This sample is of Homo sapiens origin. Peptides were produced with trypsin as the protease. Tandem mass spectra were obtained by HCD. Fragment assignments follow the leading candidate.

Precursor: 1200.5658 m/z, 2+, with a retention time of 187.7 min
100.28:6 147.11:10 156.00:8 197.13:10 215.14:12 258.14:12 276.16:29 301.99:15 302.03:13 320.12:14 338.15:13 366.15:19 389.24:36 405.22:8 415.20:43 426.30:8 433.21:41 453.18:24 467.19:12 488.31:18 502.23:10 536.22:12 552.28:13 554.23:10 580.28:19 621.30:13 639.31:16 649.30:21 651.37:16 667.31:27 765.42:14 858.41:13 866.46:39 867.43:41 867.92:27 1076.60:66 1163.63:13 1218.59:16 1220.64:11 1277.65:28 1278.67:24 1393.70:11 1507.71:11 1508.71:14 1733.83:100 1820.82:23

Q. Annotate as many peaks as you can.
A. 147.11 -> y1, 197.13 -> b2-H2O, 215.14 -> b2, 258.14 -> y2-H2O, 276.16 -> y2, 320.12 -> int(TW(diox)), 338.15 -> int(W(diox)F-CO), 366.15 -> int(W(diox)F), 389.24 -> y3, 405.22 -> a3, 415.20 -> b3-H2O, 433.21 -> b3, 453.18 -> int(W(diox)FS), 467.19 -> int(TW(diox)F), 488.31 -> y4, 554.23 -> int(TW(diox)FS), 580.28 -> b4, 639.31 -> a5, 649.30 -> b5-H2O, 651.37 -> y5, 667.31 -> b5, 765.42 -> y6, 858.41 -> y16-H2O(2+), 866.46 -> y7, 867.43 -> y16(2+), 1076.60 -> y9, 1163.63 -> y10, 1220.64 -> y11, 1507.71 -> y14, 1508.71 -> y14 13C, 1733.83 -> y16

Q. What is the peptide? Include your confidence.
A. LTW(diox)FSPEDDGGSPITNYVIEK - high

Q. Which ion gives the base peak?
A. At m/z 1733.83: y16, corresponding to the last 16 residues (PEDDGGSPITNYVIEK), charge 1+.